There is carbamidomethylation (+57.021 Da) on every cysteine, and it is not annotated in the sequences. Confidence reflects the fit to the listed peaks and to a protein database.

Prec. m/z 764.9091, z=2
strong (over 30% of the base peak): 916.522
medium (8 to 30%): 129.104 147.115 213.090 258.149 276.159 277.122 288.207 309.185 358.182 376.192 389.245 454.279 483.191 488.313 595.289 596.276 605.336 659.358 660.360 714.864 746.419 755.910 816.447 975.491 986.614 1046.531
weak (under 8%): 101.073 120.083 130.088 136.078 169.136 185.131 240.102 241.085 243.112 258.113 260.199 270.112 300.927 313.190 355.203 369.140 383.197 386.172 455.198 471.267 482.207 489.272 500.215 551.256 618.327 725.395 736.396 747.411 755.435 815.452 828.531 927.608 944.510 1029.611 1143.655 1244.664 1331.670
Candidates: {"QEQNIPTITTDLR": 0.90}
Elemental formula: C64H109N19O24
Theoretical neutral mass: 1527.7893 Da
Precursor error: +9.4 ppm
Backbone bonds with an ion: 6 of 12
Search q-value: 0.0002
Protein: Hydrolase (CKN69_01575, A0A7Z8D334)
Position in protein: 5-17
Neutral mass: 1527.804 Da
Residues whose order the peaks leave open: Q1-E2, P6-I8, T9-D11, L12-R13
Ions assigned:
y(8): 916.522
p-H2O++: 755.910
b(5)-NH3: 596.276
y(2): 288.207
b(4)-NH3: 483.191
a(3): 358.182
b(5)-H2O: 595.289
y(5): 605.336
a(1): 101.073
b(3)-NH3: 369.140
b(4): 500.215
y(10): 1143.655
y(9): 1029.611
b(3): 386.172
b(2): 258.113
b(2)-NH3: 241.085
b(2)-H2O: 240.102
b(4)-H2O: 482.207
Probably co-isolated: VPDGIASYYSSQIK [z=2] - y(1) 147.115, y(2) 260.199, y(6) 725.395, y(8) 975.491, y(9) 1046.531, y(12) 1331.670

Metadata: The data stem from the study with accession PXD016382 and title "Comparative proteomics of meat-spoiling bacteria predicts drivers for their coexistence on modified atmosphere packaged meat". Recorded for this sample: material: bacterial cells; medium: meat simulation medium; time: exponential growth phase. Proteins were proteolysed with trypsin. The instrument in this experiment was Q Exactive HF-X; ions were fragmented by HCD.